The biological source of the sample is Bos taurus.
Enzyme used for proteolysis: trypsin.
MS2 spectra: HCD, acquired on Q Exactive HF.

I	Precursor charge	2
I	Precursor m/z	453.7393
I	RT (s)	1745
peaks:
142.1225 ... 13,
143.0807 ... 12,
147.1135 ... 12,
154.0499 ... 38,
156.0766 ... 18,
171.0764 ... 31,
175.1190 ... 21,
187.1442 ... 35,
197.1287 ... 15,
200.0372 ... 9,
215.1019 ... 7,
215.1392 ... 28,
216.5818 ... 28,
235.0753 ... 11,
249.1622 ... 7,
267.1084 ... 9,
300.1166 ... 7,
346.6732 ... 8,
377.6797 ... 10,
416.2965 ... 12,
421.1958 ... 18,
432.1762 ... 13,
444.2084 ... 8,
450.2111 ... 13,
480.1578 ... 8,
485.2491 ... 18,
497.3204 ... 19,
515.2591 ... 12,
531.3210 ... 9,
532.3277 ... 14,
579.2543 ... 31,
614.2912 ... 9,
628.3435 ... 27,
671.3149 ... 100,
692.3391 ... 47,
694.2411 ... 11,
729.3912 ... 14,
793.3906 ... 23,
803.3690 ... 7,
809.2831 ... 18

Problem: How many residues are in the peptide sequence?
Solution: 7 residues long.

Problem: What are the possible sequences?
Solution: LTLEM[Oxidation]QR
Probability: 0.99

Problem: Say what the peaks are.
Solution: 175.12 is y1; 187.14 is a2; 197.13 is b2-H2O; 215.14 is b2; 346.67 is y5^2+; 450.21 is y3; 515.26 is y4-CH4SO; 579.25 is y4; 628.34 is y5-CH4SO; 692.34 is y5; 729.39 is y6-CH4SO; 793.39 is y6